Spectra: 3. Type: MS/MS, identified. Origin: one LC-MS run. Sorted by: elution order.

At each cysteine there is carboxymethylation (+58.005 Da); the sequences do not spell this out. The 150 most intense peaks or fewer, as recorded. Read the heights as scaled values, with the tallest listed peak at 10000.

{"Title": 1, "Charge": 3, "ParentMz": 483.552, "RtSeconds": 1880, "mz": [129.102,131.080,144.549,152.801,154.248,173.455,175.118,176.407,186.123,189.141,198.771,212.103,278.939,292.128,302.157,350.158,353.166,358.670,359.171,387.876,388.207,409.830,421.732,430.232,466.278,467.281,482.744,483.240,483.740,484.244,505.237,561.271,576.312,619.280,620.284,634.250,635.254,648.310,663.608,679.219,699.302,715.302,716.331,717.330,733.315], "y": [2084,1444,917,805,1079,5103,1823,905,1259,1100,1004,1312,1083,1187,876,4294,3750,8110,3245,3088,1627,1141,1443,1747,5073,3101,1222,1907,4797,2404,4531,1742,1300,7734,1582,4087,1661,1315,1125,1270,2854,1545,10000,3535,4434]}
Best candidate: GTGKECVPNSNER (confidence 90%)
Modifications: only the fixed ones
Elemental formula: C56H93N19O24S
Taxon: Bos taurus
Precursor neutral mass: 1447.634 Da
Fragment matches: y1 = 175.118; y4 = 505.237; y5 = 619.280; y6 = 716.331; y6^2 = 358.670; b6 = 634.250; b7 = 733.315; y6-NH3 = 699.302; y6-NH3^2 = 350.158; b7-H2O = 715.302; a2 = 131.080; internal GK = 186.123; internal PN = 212.103; y6^2 iso1 = 359.171; y5 iso1 = 620.284; b6 iso1 = 635.254; y6 iso1 = 717.330

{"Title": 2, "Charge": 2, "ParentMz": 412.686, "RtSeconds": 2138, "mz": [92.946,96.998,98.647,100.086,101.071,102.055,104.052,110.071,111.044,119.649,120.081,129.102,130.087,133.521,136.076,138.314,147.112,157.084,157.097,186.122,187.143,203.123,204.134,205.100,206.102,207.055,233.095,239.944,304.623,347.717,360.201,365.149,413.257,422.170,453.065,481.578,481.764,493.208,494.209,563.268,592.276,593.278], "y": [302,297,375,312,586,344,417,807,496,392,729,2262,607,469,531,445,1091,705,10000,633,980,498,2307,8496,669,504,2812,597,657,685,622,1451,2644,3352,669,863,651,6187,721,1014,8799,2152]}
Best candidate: TMVAGCGK (confidence 99%)
Modifications: only the fixed ones
Elemental formula: C32H57N9O12S2
Taxon: Mus musculus
Precursor neutral mass: 823.357 Da
Fragment matches: y1 = 147.112; y2 = 204.134; y3 = 365.149; y4 = 422.170; y5 = 493.208; y6 = 592.276; b2 = 233.095; y1-H2O = 129.102; y1-NH3 = 130.087; y2-H2O = 186.122; a2 = 205.100; Imm-M = 104.052; a2 iso1 = 206.102; y5 iso1 = 494.209; y6 iso1 = 593.278

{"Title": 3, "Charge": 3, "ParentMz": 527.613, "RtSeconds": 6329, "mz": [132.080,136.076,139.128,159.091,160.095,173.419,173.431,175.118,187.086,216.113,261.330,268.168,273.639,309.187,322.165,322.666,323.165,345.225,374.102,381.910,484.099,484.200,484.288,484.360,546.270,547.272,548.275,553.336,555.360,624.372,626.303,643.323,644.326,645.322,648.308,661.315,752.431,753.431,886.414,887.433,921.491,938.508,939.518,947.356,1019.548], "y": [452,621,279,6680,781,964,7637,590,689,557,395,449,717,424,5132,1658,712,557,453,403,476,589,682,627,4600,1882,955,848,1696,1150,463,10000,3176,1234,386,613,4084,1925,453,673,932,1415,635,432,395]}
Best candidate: KLDPVAAGWPPCLR (confidence 99%)
Modifications: only the fixed ones
Elemental formula: C72H113N19O19S
Precursor neutral mass: 1579.817 Da
Fragment matches: y1 = 175.118; y4 = 546.270; y4^2 = 273.639; y5 = 643.323; y5^2 = 322.165; b5 = 553.336; b6 = 624.372; b8 = 752.431; b9 = 938.508; y5-NH3 = 626.303; y12-H2O^2 = 661.315; b5-H2O^2 = 268.168; b9-NH3 = 921.491; Imm-W = 159.091; Imm-W iso1 = 160.095; y5^2 iso1 = 322.666; y5^2 iso2 = 323.165; y4 iso1 = 547.272; y4 iso2 = 548.275; y5 iso1 = 644.326; b8 iso1 = 753.431; b9 iso1 = 939.518

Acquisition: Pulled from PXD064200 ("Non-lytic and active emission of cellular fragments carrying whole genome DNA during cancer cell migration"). Species sampled: Mus musculus. The study characterises large non-lytic cellular fragments, termed motile vesicles (MoVes), released by migrating cancer cells, and asks whether they carry genomic DNA and distinct proteins. Vesicle proteins isolated from the conditioned medium of mouse 4T1 breast cancer cells were profiled by LC-MS/MS. Only one run is deposited here, so no comparisons are supported. Proteolytic enzyme: trypsin. MS used: Orbitrap Fusion.